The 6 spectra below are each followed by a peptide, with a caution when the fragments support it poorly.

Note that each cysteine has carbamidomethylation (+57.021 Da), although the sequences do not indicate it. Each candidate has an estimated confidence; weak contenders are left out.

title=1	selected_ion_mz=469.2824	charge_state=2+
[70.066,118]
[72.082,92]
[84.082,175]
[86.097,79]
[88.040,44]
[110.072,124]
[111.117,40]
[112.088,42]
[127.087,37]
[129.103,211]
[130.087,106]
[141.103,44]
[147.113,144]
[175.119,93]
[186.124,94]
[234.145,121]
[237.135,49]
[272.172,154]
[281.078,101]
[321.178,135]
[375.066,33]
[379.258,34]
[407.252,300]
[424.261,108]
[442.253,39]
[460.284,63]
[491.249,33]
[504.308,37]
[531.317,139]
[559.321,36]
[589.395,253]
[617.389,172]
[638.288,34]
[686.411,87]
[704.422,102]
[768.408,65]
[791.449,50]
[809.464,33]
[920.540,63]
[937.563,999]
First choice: RLHPLSSK, probability 90%
Interpreted peaks:
147.11	y(1)
234.15	y(2)
321.18	y(3)
531.32	y(5)
407.25	b(3)
504.31	b(4)
617.39	b(5)
704.42	b(6)
791.45	b(7)
129.10	y(1)-H2O
130.09	y(1)-NH3
686.41	b(6)-H2O
379.26	a(3)
589.40	a(5)
937.56	precursor
70.07	P immonium
84.08	K-NH3 immonium
86.10	L/I immonium
110.07	H immonium
112.09	R-NH3 immonium

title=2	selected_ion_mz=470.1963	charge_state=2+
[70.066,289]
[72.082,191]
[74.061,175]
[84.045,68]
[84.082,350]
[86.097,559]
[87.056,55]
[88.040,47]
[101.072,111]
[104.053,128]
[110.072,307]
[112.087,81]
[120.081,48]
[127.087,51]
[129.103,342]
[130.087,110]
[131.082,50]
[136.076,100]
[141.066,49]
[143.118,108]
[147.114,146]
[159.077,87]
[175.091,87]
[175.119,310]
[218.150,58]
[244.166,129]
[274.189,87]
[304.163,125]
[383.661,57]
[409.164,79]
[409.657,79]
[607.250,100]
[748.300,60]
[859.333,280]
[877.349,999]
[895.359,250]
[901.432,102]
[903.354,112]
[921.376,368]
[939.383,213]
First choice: no confident match

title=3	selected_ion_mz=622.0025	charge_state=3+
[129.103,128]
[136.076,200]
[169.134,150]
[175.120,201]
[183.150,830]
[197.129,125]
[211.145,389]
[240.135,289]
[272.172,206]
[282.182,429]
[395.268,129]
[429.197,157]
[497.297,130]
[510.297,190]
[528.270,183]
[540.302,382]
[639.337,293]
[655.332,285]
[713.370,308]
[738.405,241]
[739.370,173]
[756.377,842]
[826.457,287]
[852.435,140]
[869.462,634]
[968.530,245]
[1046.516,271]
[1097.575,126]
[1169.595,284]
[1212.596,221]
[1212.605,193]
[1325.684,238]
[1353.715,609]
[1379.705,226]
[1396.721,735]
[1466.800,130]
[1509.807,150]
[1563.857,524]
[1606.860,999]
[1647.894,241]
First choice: none found

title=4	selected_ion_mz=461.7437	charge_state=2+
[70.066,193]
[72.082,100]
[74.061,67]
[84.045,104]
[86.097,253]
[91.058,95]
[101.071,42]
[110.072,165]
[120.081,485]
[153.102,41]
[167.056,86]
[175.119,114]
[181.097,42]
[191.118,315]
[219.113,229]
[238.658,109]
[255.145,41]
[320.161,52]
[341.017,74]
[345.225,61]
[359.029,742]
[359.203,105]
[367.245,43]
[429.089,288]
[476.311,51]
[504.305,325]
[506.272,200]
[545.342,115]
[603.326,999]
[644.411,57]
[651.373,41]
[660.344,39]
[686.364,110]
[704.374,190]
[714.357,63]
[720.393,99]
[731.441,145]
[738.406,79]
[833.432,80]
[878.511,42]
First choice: AFTPFSPR, probability 90%
Interpreted peaks:
175.12	y(1)
359.20	y(3)
506.27	y(4)
603.33	y(5)
704.37	y(6)
219.11	b(2)
320.16	b(3)
255.15	y(2)-NH3
686.36	y(6)-H2O
833.43	y(7)-H2O
191.12	a(2)
70.07	P immonium
74.06	T immonium
120.08	F immonium

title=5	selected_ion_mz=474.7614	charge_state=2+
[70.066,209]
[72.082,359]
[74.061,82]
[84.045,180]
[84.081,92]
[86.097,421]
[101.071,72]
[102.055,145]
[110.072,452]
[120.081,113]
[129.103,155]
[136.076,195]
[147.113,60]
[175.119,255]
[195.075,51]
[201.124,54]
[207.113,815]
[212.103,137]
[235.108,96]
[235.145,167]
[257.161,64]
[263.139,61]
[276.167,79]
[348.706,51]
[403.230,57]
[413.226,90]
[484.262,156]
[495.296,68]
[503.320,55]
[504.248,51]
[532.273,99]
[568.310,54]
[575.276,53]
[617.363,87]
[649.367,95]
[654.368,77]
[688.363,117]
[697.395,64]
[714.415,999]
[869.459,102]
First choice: SFPNLKDK, probability 85%
Interpreted peaks:
147.11	y(1)
503.32	y(4)
617.36	y(5)
714.42	y(6)
235.11	b(2)
129.10	y(1)-H2O
697.40	y(6)-NH3
348.71	y(6)-H2O(2+)
207.11	a(2)
212.10	internal PN
568.31	internal PNLKD
70.07	P immonium
84.08	K-NH3 immonium
86.10	L/I immonium
120.08	F immonium

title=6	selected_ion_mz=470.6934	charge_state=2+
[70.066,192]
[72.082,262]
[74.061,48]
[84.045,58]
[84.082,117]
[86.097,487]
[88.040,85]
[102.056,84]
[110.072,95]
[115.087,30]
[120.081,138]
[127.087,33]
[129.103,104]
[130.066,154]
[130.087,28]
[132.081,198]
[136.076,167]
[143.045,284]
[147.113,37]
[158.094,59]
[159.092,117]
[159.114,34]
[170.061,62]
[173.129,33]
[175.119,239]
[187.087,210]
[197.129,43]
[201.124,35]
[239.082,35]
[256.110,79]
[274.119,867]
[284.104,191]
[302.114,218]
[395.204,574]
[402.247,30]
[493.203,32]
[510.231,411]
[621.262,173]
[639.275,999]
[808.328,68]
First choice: DWEDGYR, probability 85%
Interpreted peaks:
175.12	y(1)
395.20	y(3)
510.23	y(4)
639.28	y(5)
302.11	b(2)
158.09	y(1)-NH3
493.20	y(4)-NH3
621.26	y(5)-H2O
808.33	y(6)-NH3
284.10	b(2)-H2O
88.04	a(1)
274.12	a(2)
84.05	E-H2O immonium
102.06	E immonium
136.08	Y immonium
159.09	W immonium

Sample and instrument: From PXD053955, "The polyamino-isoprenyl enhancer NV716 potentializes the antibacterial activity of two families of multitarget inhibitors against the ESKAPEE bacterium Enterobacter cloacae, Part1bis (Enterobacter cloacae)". Organism(s): Enterobacter cloacae. Cells treated overnight with probe plus NV716 were bead-lysed, clicked to desthiobiotin-PEG3-azide and enriched on streptavidin. Proteins ran briefly into a NuPAGE gel and were trypsin digested. LC-MS/MS ran on a Q Exactive Plus with HCD, label-free quantification. The peptides come from proteins digested with trypsin. The data come from Q Exactive Plus. The software merged each recognised isotope cluster into one peak at charge 1.